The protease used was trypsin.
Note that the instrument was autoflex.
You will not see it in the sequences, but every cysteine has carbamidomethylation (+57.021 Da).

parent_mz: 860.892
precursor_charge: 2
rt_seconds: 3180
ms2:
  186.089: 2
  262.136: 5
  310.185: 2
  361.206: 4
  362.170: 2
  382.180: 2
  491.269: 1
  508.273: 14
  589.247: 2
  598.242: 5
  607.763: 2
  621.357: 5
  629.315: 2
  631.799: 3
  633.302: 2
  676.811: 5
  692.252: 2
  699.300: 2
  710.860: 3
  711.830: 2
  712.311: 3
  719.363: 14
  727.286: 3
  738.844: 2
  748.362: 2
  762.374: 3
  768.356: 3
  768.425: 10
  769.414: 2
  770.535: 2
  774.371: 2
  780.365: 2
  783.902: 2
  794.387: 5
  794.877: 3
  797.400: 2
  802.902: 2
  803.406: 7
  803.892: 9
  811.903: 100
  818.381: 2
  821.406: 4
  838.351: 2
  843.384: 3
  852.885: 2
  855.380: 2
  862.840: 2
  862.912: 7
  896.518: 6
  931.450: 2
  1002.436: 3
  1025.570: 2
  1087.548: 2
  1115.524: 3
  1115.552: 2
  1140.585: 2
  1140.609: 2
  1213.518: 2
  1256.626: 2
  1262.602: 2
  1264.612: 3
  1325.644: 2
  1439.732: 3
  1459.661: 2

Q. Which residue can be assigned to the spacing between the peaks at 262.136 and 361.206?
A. Taking the difference yields 99.070, in agreement with valine (V), residue mass 99.068.

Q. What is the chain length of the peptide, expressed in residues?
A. Residues: 14.

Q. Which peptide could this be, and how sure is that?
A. GQLS[Phospho]DDEKFLFVDK
Probability: 0.99
Runners-up: none

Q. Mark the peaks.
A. 186.089 b2, 262.136 y2, 361.206 y3, 362.170 FVD internal, 508.273 y4, 598.242 b6-H3PO4, 621.357 y5, 631.799 b11-H3PO4^2, 719.363 y12-H3PO4^2, 727.286 b7-H3PO4, 738.844 b13-H3PO4^2, 768.356 y12^2, 768.425 y6, 811.903 p-H3PO4^2, 855.380 b8-H3PO4, 896.518 y7, 1002.436 b9-H3PO4, 1025.570 y8, 1115.524 b10-H3PO4, 1140.585 y9, 1213.518 b10, 1262.602 b11-H3PO4, 1459.661 b12

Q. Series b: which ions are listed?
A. b2, b10 and b12.

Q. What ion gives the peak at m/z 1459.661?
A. The annotation at m/z 1459.661 is b12, which stands for the first 12 residues (GQLSDDEKFLFV), charge 1+.